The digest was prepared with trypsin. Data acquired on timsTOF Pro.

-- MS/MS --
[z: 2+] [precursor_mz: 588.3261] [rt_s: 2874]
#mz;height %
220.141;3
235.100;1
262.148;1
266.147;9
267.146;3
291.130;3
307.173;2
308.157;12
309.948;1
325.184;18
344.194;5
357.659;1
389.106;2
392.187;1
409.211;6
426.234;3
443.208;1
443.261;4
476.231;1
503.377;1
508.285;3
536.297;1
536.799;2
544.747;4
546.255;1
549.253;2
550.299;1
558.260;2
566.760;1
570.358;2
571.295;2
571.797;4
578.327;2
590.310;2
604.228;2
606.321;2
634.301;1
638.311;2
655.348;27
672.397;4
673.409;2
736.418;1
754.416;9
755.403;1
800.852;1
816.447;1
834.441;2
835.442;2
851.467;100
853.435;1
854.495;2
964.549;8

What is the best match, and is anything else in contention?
{"NPLPVFVYAR": "99%"}

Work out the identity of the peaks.
307.173 -> b3-H2O, 308.157 -> b3-NH3, 325.184 -> b3, 344.194 -> internal PVF, 392.187 -> y3-NH3, 409.211 -> y3, 426.234 -> y7^2+, 443.261 -> internal PVFV, 508.285 -> y4, 606.321 -> internal PVFVY, 655.348 -> y5, 754.416 -> y6, 834.441 -> y7-NH3, 851.467 -> y7, 964.549 -> y8

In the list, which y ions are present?
y3, y4, y5, y6, y7 and y8.

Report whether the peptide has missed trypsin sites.
No.

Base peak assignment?
At m/z 851.467 the ion is y7, which denotes the last 7 residues (PVFVYAR), charge 1+.